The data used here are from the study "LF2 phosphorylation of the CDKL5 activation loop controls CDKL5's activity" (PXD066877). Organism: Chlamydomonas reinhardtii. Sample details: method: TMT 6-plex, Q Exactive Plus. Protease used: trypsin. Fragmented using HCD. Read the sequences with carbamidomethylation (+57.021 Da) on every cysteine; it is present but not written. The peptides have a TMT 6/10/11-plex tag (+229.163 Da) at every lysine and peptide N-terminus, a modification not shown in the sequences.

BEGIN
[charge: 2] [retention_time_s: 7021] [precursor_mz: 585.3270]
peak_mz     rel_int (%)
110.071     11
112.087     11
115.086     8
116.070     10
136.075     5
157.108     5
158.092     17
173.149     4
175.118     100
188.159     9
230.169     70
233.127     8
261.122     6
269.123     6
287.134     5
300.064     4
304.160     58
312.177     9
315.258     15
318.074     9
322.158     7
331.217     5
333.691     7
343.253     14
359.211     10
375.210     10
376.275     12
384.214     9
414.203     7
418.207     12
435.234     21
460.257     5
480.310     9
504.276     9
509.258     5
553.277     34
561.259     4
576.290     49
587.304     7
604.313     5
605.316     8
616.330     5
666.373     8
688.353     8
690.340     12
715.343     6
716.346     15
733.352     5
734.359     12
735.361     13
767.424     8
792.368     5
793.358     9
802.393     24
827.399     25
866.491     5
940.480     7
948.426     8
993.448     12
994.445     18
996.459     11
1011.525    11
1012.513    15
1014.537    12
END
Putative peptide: LHGETVER
Estimated confidence: very strong
Other possibilities: none
Molecular formula: C47[13C]4H85N14[15N]O16
Share of listed intensity explained: 47%
Cleavages seen: 6 of 7
From protein: Uncharacterized protein (CHLRE_09g392282v5, A0A2K3DE97)
Location: 950-957
Species: Chlamydomonas reinhardtii
Order not shown by the fragments: G3-E4
Labelled peaks:
175.118  y1
230.169  whole tag
304.160  y2
827.399  y7
158.092  y1-NH3
315.258  a1
343.253  b1
690.340  y6
110.071  Imm-H
112.087  Imm-R-NH3
375.210  b5-H2O++
504.276  y4
384.214  b5++
480.310  b2
666.373  b4
767.424  b5
414.203  y7++
333.691  b4++
157.108  y1-H2O
287.134  y2-NH3
866.491  b6